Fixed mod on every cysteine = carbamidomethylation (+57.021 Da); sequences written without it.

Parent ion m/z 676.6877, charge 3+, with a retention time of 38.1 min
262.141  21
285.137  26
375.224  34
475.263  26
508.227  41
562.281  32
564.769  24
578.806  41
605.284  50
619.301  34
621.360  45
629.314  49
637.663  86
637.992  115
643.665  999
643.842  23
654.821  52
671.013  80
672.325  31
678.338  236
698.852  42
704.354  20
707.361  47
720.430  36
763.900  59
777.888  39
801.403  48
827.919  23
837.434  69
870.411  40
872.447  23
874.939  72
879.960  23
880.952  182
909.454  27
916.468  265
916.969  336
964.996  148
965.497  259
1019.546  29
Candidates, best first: {"VPASFLQEHNNAVFVLDK": "99%"}
PTMs: none
Chemical formula: C93H142N24O27
Precursor mass error: -3.1 ppm
Backbone bonds with an ion: 15 of 17
Order taken from the database: Q7-E8, D17-K18
Fragment matches:
262.141  21 y2
285.137  26 ?
375.224  34 y3
475.263  26 ?
508.227  41 ?
562.281  32 b10++
564.769  24 ?
578.806  41 y10++
605.284  50 ?
619.301  34 b11++
621.360  45 y5
629.314  49 ?
637.663  86 ?
637.992  115 ?
643.665  999 y17+++
643.842  23 ?
654.821  52 b12++
671.013  80 prec-NH3+++
672.325  31 ?
678.338  236 ?
698.852  42 y12-NH3++
704.354  20 b13++
707.361  47 y12++
720.430  36 y6
763.900  59 y13++
777.888  39 b14++
801.403  48 ?
827.919  23 ?
837.434  69 y14++
870.411  40 ?
872.447  23 b8
874.939  72 ?
879.960  23 ?
880.952  182 y15++
909.454  27 ?
916.468  265 y16++
916.969  336 y16++ isotope
964.996  148 y17++
965.497  259 y17++ isotope
1019.546  29 y9

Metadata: The biological source of the sample is Flavobacterium sp. F52. Whole-cell proteomics of Flavobacterium strains grown on xyloglucan versus glucose as sole carbon source to identify the machinery for xyloglucan utilisation. Triplicate cultures were compared by label-free quantification, revealing an induced polysaccharide utilisation locus (XyGUL). Protease used: trypsin. Spectra were acquired on Orbitrap Fusion.